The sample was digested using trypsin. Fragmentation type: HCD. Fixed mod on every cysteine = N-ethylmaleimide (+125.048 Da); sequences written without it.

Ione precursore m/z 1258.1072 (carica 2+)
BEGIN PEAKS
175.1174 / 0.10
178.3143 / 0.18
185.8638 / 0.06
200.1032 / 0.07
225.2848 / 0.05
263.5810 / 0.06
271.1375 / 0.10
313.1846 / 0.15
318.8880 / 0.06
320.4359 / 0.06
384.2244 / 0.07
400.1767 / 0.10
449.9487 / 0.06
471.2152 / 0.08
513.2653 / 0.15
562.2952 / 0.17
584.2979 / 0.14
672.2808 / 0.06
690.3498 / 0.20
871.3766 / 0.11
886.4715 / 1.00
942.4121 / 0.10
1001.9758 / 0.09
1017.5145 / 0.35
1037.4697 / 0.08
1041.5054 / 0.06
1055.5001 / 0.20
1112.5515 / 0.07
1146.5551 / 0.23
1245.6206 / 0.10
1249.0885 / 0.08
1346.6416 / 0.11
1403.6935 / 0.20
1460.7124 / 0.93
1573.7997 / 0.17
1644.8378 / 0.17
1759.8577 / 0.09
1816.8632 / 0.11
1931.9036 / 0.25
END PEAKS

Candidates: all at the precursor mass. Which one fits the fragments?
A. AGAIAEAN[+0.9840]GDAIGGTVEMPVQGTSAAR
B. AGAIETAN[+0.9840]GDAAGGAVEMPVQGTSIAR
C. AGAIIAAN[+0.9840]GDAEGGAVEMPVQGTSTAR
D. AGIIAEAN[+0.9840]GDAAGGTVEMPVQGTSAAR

Answer: A
Match counts for b and y ions: 23 for A, 3 for B, 6 for C and 10 for D.

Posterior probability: 98%
Fragment annotation: 175.1174 (y1); 562.2952 (y6); 690.3498 (y7); 886.4715 (y9); 1017.5145 (y10); 1146.5551 (y11); 1245.6206 (y12); 1403.6935 (y14); 1460.7124 (y15); 1573.7997 (y16); 1644.8378 (y17); 1759.8577 (y18); 1816.8632 (y19); 1931.9036 (y20); 1001.9758 (y21++); 200.1032 (b3); 313.1846 (b4); 384.2244 (b5); 513.2653 (b6); 584.2979 (b7); 871.3766 (b10); 942.4121 (b11); 1055.5001 (b12); 1249.0885 (parent-H2O++)